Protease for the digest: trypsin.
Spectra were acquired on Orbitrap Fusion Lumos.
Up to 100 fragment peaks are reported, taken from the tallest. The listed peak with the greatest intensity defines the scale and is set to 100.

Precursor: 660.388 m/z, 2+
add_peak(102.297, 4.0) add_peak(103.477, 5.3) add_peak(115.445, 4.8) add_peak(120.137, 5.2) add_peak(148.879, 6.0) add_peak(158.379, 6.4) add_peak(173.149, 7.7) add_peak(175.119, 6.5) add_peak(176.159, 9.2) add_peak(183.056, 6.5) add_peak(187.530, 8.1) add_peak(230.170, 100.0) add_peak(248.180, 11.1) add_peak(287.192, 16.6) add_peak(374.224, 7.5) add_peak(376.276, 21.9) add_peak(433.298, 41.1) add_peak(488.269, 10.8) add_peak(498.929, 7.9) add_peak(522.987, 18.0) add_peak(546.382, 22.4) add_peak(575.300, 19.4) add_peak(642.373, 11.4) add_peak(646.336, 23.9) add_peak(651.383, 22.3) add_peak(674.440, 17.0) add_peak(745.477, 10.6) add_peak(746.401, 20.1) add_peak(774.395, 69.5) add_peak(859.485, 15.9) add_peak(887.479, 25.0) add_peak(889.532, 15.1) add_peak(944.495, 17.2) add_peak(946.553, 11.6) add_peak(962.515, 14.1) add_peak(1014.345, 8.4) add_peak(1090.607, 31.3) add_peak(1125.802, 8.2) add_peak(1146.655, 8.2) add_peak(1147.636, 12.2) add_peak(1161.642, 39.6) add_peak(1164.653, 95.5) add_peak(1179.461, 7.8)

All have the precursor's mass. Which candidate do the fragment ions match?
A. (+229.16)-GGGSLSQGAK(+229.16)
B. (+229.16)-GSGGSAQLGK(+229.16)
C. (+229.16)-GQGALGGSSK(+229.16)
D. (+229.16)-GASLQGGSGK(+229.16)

B fits best.

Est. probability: 0.99
Annotated peaks: 376.276: y1 +K(+229.16) | 433.298: y2 +G | 546.382: y3 +L | 674.440: y4 +Q | 745.477: y5 +A | 889.532: y7 +GS | 946.553: y8 +G | 287.192: b1 +(+229.16)-G | 374.224: b2 +S | 488.269: b4 +GG | 575.300: b5 +S | 646.336: b6 +A | 774.395: b7 +Q | 887.479: b8 +L | 944.495: b9 +G | 746.401: a7 | 859.485: a8 | 651.383: precursor-H2O++ | 230.170: tag ion